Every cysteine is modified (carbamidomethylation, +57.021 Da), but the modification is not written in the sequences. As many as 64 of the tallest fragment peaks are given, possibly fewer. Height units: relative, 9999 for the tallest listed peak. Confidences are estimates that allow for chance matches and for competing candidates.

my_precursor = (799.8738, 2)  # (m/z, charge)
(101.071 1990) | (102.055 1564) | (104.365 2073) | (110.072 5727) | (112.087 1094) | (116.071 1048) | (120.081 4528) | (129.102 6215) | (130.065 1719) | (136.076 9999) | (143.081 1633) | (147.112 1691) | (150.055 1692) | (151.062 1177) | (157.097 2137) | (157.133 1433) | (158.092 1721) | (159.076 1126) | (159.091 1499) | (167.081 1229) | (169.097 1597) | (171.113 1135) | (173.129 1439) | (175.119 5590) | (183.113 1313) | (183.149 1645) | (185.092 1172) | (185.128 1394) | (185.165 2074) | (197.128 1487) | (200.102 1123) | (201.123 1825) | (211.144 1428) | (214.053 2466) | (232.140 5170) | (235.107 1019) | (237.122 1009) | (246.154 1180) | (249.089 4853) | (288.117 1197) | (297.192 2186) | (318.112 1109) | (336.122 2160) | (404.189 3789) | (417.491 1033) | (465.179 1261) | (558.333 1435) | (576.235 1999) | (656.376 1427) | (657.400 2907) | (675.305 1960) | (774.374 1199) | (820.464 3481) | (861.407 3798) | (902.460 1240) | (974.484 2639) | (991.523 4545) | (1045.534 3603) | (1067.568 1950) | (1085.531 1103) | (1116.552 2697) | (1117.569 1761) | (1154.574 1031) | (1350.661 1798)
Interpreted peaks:
  175.119 y_1 +R
  232.140 y_2 +G
  404.189 y_4 +GD
  576.235 y_6 +GD
  675.305 y_7 +V
  774.374 y_8 +V
  861.407 y_9 +S
  974.484 y_10 +L
  1045.534 y_11 +A
  1116.552 y_12 +A
  1350.661 y_14 +SF
  249.089 b_2 +TM(ox)
  336.122 b_3 +S
  158.092 y_1-NH3
  185.092 b_2-CH4SO
  318.112 b_3-H2O
  465.179 b_4-H2O
  112.087 immonium R-NH3
  120.081 immonium F
Suggested sequence: TM(ox)SFAALSVVGDGDGR
Probability correct: 0.99
Close rivals: none found
Modified residues: oxidation on M2
Matched intensity: 36%
Bonds covered: 12 of 15
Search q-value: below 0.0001
Precursor neutral mass: 1597.733 Da

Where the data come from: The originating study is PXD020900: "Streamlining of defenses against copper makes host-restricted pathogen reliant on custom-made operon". Organism(s): Bordetella bronchiseptica. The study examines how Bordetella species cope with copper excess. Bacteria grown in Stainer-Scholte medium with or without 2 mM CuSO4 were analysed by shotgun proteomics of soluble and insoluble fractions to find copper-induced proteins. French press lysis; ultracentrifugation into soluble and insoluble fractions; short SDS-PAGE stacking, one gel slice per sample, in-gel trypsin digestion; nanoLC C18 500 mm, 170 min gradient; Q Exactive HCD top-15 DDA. Sample conditions: material: cells; medium: Stainer-Scholte medium. Digestion protease: trypsin. Mass spectrometer: Q Exactive.